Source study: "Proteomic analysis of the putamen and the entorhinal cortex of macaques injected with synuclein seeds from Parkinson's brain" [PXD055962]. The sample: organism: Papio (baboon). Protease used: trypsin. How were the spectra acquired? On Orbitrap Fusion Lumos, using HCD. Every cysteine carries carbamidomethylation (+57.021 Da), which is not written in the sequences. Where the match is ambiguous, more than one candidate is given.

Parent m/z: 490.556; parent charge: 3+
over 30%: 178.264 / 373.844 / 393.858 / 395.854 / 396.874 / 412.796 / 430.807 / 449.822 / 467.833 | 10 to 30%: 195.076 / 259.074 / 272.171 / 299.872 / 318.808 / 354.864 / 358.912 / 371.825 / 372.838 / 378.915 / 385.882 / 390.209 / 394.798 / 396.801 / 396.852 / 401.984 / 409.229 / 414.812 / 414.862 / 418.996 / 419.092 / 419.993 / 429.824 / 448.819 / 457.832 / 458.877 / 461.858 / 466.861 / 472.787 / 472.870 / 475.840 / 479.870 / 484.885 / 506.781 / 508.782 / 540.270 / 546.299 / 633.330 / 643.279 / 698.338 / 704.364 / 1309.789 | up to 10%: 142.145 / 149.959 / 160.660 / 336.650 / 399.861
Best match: NRDEQESAMHPR
Match probability: 0.90
Alternatives: none close
Mods: none
Molecular formula: C57H92N22O22S
Theoretical neutral mass: 1468.6477 Da
Explained intensity: 8%
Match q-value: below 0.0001
Protein match: Drebrin-like protein (DBNL, A0A096NRM6)
Position in protein: 353-364
Matched peaks: 272.171: y2; 409.229: y3; 484.885: precursor-NH3^3; 540.270: y4; 643.279: b5; 698.338: y6
Another precursor seems to contribute: EM(+15.99)ASGVNTR, charge 2, m/z 490.73; its peaks: 390.209: y3; 546.299: y5; 633.330: y6; 704.364: y7